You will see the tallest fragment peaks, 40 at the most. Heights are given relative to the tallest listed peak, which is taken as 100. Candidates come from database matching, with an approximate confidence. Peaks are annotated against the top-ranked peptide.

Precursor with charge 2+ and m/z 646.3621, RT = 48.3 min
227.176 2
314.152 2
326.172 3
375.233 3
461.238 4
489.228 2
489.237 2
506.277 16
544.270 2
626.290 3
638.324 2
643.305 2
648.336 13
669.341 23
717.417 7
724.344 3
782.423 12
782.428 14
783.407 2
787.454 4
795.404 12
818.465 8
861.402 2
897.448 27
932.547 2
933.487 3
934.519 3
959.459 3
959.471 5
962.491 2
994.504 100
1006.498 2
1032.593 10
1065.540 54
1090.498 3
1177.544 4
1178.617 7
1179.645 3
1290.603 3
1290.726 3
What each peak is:
b2	227.176
y5-H2O^2	326.172
y3	375.233
y8-NH3^2	489.237
y4	506.277
y5	669.341
y6	782.423
y7	897.448
y8	994.504
y9	1065.540
y10	1178.617
ID: ILAPDLYMISR - 99%
Chemical formula: C59H98N14O16S | Calculated monoisotopic mass: 1290.7006 Da | Explained intensity: 66% | Bonds covered: 8 of 10 | Organism: Chryseobacterium nematophagum | Neutral mass: 1290.710 Da
Likely interfering peptide: NQTEVALFTLTAEEIKK [z=3] - b6 643.305, y6 717.417, y7 818.465, y9 1032.593

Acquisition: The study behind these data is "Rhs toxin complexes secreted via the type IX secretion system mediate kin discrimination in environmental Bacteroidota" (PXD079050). Organism(s): Chryseobacterium nematophagum. Sample conditions: material: culture supernatant (secreted proteins); time: overnight culture; extract: TCA precipitation. Proteins were cut into peptides with trypsin. The instrument used was timsTOF HT.